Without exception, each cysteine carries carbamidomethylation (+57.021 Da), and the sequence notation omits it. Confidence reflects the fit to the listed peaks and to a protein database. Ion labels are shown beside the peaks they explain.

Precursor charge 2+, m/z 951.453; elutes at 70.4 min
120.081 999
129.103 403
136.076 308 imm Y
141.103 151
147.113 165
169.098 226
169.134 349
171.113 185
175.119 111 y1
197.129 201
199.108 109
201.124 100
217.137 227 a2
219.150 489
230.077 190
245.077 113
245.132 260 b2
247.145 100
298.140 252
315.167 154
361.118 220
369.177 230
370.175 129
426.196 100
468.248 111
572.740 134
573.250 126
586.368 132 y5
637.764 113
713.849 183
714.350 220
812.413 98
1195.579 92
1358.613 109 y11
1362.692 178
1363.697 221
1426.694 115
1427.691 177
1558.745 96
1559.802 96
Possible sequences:
1) MLVAEYDYDTDIAVQR | more likely than not, 80%

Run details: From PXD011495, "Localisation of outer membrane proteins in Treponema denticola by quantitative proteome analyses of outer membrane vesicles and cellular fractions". This one is from Treponema denticola ATCC 35405. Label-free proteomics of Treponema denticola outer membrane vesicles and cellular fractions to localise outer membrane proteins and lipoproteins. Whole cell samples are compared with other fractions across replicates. Experimental condition: strain: ATCC 35405. Protease used: trypsin. Peptides were fragmented with HCD and the spectra were recorded on Q Exactive.